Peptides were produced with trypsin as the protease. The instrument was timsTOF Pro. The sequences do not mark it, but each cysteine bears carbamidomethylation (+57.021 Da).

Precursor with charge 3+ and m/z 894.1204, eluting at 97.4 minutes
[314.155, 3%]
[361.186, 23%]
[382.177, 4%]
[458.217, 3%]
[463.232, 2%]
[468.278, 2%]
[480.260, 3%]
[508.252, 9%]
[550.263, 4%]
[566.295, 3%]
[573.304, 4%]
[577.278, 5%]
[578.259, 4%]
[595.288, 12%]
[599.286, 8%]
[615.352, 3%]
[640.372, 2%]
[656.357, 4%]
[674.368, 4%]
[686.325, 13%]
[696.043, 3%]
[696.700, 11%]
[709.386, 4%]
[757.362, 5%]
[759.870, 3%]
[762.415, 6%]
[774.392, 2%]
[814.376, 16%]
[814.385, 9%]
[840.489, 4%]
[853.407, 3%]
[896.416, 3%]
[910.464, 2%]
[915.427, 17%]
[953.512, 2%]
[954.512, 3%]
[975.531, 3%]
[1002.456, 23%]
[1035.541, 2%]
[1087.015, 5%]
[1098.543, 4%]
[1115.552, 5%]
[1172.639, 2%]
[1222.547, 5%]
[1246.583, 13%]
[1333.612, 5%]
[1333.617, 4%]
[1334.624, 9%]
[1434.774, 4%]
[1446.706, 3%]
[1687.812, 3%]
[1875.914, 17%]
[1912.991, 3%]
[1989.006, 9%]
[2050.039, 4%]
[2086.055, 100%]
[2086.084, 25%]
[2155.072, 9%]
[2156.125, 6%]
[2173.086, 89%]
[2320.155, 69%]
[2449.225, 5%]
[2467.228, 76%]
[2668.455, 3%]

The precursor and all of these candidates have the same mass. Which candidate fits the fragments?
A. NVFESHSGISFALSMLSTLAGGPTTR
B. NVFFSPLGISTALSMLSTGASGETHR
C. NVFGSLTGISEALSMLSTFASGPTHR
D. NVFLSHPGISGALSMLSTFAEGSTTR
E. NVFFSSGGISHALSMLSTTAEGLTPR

The peptide is NVFFSPLGISTALSMLSTGASGETHR (B). Per candidate, the matched b and y ions number 3 for A, 23 for B, 3 for C, 3 for D and 8 for E.

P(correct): 99%
Labelled peaks:
m/z 361.186: b3
m/z 382.177: int. FFS
m/z 458.217: y9++
m/z 468.278: int. PLGIS
m/z 480.260: a4
m/z 508.252: b4
m/z 577.278: b5-H2O
m/z 578.259: b5-NH3
m/z 595.288: b5
m/z 599.286: y5
m/z 686.325: y6
m/z 757.362: y7
m/z 814.376: y8
m/z 853.407: y17++
m/z 915.427: y9
m/z 975.531: b9
m/z 1002.456: y10
m/z 1115.552: y11
m/z 1246.583: y12
m/z 1333.617: y13
m/z 1434.774: b14
m/z 1446.706: y14
m/z 1687.812: y17-H2O
m/z 1875.914: y19
m/z 1989.006: y20
m/z 2086.055: y21
m/z 2155.072: y22-H2O
m/z 2173.086: y22
m/z 2320.155: y23
m/z 2449.225: y24-H2O
m/z 2467.228: y24